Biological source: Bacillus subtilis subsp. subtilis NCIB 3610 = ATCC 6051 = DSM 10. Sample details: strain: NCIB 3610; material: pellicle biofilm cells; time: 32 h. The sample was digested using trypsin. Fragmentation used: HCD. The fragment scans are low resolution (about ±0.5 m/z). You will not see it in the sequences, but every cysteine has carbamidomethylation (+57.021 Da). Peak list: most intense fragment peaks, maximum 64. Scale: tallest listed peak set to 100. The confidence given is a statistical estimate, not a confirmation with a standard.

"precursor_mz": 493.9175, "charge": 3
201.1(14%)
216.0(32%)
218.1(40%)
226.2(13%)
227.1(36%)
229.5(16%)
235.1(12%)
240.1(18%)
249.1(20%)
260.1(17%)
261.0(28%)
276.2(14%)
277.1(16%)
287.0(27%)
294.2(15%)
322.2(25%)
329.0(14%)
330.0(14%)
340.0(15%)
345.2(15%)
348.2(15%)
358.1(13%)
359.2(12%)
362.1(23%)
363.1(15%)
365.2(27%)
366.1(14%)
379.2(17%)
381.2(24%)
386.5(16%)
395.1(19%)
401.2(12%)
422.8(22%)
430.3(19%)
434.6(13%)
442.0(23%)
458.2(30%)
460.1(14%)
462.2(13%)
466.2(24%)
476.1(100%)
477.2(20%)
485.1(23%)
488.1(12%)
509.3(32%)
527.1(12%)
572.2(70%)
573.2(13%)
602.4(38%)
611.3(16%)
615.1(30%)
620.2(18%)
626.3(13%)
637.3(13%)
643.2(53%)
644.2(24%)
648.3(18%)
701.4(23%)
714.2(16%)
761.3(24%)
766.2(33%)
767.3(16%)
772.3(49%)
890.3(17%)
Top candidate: RMGLNAAEQFTNK (confident)
PTMs: none
Precursor mass error: +0.5 ppm
Cleavages seen: 8 of 12
Protein match: HPr kinase/phosphorylase (hprK, O34483)
Location: 286-298
Organism: Bacillus subtilis
Measured neutral mass: 1478.731 Da
Order not fixed by the main ion series: R1-L4, N12-K13
What each peak is: 229.5 (b4++), 261.0 (y2), 322.2 (b6++), 358.1 (b7++), 362.1 (y3), 458.2 (b4), 488.1 (precursor-H2O+++), 509.3 (y4), 572.2 (b5), 573.2 (b5 isotope), 620.2 (y5-NH3), 637.3 (y5), 643.2 (b6), 644.2 (b6 isotope), 714.2 (b7), 766.2 (y6), 767.3 (y6 isotope)